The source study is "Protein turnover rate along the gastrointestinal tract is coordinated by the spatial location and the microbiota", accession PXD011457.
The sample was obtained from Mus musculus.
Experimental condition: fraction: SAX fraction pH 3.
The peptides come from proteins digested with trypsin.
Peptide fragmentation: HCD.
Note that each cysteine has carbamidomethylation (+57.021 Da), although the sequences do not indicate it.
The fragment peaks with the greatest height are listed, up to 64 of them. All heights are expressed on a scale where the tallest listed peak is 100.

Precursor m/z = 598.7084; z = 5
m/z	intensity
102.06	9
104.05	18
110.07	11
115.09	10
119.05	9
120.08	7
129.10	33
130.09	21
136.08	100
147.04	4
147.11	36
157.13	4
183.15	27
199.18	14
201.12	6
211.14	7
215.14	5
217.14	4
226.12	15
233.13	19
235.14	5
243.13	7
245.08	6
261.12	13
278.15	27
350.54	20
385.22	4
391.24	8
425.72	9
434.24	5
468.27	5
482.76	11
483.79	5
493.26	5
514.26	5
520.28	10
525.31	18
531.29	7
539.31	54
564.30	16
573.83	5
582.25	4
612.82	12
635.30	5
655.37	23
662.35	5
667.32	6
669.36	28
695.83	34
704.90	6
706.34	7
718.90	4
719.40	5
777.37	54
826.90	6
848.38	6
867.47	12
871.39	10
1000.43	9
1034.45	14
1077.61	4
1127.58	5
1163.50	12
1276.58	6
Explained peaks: 147.11 (y1+), 278.15 (y2+), 391.24 (y3+), 520.28 (y4+), 635.30 (y5+), 706.34 (y6+), 667.32 (y12++), 695.83 (y13++), 777.37 (y14++), 826.90 (y15++), 385.22 (b3+), 514.26 (b4+), 867.47 (b7+), 434.24 (b7++), 482.76 (b8++), 1077.61 (b9+), 539.31 (b9++), 669.36 (b11++), 718.90 (b12++), 129.10 (y1-H2O+), 130.09 (y1-NH3+), 261.12 (y2-NH3+), 425.72 (b7-NH3++), 201.12 (a2+), 183.15 (int. PI-CO), 211.14 (int. PI), 215.14 (int. EL-CO), 226.12 (int. PQ), 243.13 (int. EL), 245.08 (int. DE), 102.06 (imm(E)), 104.05 (imm(M)), 136.08 (imm(Y)), 719.40 (b12++ isotope)
Match: IDREKPQPIPYVYGSRGPTEADELMK (99%)
Formula: C132H209N35O42S | Calculated monoisotopic mass: 2988.5015 Da | Matched intensity: 68% | Bonds covered: 15 of 25 | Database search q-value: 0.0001 | Taxon: Mus musculus | Order not shown by the fragments: I1-R3, K5-Q7, P10-Y11, S15-E20